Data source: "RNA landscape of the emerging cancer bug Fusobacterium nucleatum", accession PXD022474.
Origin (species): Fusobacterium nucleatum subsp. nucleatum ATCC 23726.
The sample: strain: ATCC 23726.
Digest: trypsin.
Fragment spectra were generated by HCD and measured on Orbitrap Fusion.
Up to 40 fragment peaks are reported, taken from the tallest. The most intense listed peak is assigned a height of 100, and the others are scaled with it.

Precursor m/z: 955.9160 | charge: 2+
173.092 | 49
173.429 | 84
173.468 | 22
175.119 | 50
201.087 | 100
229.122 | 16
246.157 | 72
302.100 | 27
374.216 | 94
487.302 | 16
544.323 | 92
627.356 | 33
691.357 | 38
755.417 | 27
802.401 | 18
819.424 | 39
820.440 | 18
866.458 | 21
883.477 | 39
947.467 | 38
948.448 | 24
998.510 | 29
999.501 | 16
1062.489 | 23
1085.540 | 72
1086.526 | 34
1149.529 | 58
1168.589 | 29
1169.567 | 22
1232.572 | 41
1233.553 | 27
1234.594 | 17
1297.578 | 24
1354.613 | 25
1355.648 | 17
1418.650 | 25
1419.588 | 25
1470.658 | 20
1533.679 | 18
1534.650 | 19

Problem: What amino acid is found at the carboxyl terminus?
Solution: Arginine, i.e. R.

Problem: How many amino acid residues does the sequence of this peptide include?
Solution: The peptide is 17 residues long.

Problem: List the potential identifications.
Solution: AEIDGEM(+15.99)SDQQM(+15.99)GLQAR
Reliability: very strong

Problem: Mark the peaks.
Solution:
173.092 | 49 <a2>
173.429 | 84 <?>
173.468 | 22 <?>
175.119 | 50 <y1>
201.087 | 100 <b2>
229.122 | 16 <?>
246.157 | 72 <y2>
302.100 | 27 <internal DGE>
374.216 | 94 <y3>
487.302 | 16 <y4>
544.323 | 92 <y5>
627.356 | 33 <y6-CH4SO>
691.357 | 38 <y6>
755.417 | 27 <y7-CH4SO>
802.401 | 18 <y7-NH3>
819.424 | 39 <y7>
820.440 | 18 <?>
866.458 | 21 <?>
883.477 | 39 <y8-CH4SO>
947.467 | 38 <y8>
948.448 | 24 <?>
998.510 | 29 <y9-CH4SO>
999.501 | 16 <?>
1062.489 | 23 <y9>
1085.540 | 72 <y10-CH4SO>
1086.526 | 34 <?>
1149.529 | 58 <y10>
1168.589 | 29 <?>
1169.567 | 22 <?>
1232.572 | 41 <y11-CH4SO>
1233.553 | 27 <?>
1234.594 | 17 <?>
1297.578 | 24 <?>
1354.613 | 25 <?>
1355.648 | 17 <?>
1418.650 | 25 <?>
1419.588 | 25 <?>
1470.658 | 20 <?>
1533.679 | 18 <?>
1534.650 | 19 <?>

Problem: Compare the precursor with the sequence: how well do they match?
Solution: The expected m/z is 955.9146, making the error +1.5 ppm.

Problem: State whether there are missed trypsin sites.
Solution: None were missed.